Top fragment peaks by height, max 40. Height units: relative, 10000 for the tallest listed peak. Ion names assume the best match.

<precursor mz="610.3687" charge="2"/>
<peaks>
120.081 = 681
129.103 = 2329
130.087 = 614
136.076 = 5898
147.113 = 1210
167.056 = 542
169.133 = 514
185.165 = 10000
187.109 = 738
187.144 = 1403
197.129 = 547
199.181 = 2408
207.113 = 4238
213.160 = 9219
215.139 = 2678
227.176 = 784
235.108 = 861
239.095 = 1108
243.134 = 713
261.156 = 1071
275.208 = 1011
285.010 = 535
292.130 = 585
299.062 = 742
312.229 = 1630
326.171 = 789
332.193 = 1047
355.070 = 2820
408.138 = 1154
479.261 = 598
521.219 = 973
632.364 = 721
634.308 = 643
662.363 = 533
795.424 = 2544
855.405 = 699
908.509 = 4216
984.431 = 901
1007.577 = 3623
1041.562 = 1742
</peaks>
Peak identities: y1 +K (147.11); y2 +K (275.21); y5 +DEI (632.36); y6 +Y (795.42); y7 +L (908.51); y8 +V (1007.58); b2 +VL (213.16); b3 +V (312.23); y1-H2O (129.10); y1-NH3 (130.09); a2 (185.17); int(EI-CO) (215.14); int(EI) (243.13); int(YDE) (408.14); Imm-Y (136.08)
Possible peptides:
1. VLVLYDEIKK (tentative)
2. VLVLYDELKK (tentative)
Measured neutral mass: 1218.723 Da

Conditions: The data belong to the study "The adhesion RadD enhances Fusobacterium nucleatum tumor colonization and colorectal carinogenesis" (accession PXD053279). Biological source: Homo sapiens. Sample conditions: strain: HCT116 (prey membrane proteins); material: streptavidin pull-down eluate; genotype: radD deletion F. nucleatum bait; treatment: bait: biotinylated F. nucleatum membrane proteins. Digestion of the proteins employed trypsin. Note that the data were acquired on Q Exactive HF with HCD fragmentation.